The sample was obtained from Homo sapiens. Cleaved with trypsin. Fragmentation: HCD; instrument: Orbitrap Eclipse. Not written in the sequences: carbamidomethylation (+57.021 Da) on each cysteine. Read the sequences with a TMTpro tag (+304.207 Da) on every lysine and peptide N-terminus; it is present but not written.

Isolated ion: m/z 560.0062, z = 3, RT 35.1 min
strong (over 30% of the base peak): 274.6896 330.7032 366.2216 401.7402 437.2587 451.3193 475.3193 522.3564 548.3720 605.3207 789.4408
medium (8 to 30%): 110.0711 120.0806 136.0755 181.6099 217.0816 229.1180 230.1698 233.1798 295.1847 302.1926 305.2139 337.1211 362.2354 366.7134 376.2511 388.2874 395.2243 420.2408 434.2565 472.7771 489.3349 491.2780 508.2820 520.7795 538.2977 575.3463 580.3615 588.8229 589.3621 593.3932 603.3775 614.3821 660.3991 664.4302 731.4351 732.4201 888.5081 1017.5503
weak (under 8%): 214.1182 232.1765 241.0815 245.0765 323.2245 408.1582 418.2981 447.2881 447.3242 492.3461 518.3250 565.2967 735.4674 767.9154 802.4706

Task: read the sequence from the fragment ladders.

Precursor at m/z 560.0062 and 3+, hence neutral mass 1676.997 Da.

b series | from N-terminus | start H+ (1.007):
b1 362.2354: +361.2281 = G with the terminal +304.21
b2 475.3193: +113.0839 = L/I
b3 603.3775: +128.0582 = Q
b4 732.4201: +129.0426 = E
b5 789.4408: +57.0207 = G
b6 888.5081: +99.0673 = V
b7 1017.5503: +129.0422 = E
From the last b ion to the whole peptide (MH+ - H2O): 642.44 = unidentified residues

These steps get as far as GLQEGVE(642.44 Da), leaving the gaps open. L stands for leucine or isoleucine, which have the same mass.

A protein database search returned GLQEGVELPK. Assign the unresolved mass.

- LPK(+304.21): calculated 642.439, observed 642.44
The whole peptide comes to 1676.996 Da, against 1676.997 measured.

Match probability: 99%
Assignments: y_2(2+) (274.6896) | cleaved tag (305.2139) | b_1 (362.2354) | a_2 (447.3242) | y_1 (451.3193) | b_2 (475.3193) | y_2 (548.3720) | b_3 (603.3775) | b_4 (732.4201) | b_5 (789.4408) | b_6 (888.5081) | b_7 (1017.5503)